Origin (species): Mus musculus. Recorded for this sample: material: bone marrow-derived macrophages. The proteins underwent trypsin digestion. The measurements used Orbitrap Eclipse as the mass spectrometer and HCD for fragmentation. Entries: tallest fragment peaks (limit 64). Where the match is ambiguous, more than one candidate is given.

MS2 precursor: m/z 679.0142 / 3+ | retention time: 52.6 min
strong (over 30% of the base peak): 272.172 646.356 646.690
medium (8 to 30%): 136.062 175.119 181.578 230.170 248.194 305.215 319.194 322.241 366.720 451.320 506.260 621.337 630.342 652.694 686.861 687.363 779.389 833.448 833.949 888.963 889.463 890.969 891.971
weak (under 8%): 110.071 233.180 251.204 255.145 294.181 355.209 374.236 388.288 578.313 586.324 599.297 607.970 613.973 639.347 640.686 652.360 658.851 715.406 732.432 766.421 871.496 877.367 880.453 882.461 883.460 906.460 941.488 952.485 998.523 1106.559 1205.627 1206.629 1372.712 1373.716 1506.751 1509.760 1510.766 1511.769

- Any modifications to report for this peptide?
  Yes, modified as follows: a TMTpro tag on the N-terminus and phosphorylation on T15.

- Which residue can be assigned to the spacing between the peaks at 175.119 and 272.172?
  They sit 97.053 apart, and that matches proline (P) (residue mass 97.053).

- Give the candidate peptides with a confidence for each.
  (+304.21)-VRGDVGPGESGGPLT(+79.97)PR (prob. 0.99)

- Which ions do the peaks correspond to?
  175.119 [y1 +R]; 272.172 [y2 +P]; 732.432 [b4]; 366.720 [b4++]; 586.324 [b9++]; 1372.712 [b12 +SGG]; 686.861 [b12++]; 255.145 [y2-NH3]; 355.209 [y3-H3PO4]; 766.421 [y8-H3PO4]; 952.485 [y10-H3PO4]; 1106.559 [y12-H3PO4]; 1205.627 [y13-H3PO4]; 715.406 [b4-NH3]; 871.496 [b6-NH3]; 833.448 [b15-H3PO4++]; 646.356 [precursor-H3PO4+++]; 305.215 [tag ion]; 687.363 [b12++ isotope]; 1206.629 [y13-H3PO4 isotope]; 1373.716 [b12 isotope]

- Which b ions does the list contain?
  b4, b9 and b12.